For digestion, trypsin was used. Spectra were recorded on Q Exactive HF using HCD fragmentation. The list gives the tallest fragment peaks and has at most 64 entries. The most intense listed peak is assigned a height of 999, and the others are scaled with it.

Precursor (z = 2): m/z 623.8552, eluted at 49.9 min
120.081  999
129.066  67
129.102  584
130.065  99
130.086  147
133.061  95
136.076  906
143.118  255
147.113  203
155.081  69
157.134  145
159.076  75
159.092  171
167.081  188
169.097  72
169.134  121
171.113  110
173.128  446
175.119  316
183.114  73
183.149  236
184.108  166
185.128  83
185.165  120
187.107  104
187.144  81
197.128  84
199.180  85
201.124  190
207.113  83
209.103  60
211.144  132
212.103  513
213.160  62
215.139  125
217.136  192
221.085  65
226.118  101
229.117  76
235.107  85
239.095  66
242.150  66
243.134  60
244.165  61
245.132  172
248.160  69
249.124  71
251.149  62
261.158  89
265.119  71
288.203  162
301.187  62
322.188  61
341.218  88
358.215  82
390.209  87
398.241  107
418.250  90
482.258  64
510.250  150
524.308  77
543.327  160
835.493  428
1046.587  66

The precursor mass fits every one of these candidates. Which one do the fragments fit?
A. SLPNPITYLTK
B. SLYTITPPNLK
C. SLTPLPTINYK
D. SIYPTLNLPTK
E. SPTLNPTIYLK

A, namely SLPNPITYLTK.

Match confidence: 99%
Fragment matches: 147.113 [y1] | 248.160 [y2] | 524.308 [y4] | 835.493 [y7] | 418.250 [y7 2+] | 1046.587 [y9] | 201.124 [b2] | 129.102 [y1-H2O] | 130.086 [y1-NH3] | 183.114 [b2-H2O] | 173.128 [a2] | 136.076 [immonium Y]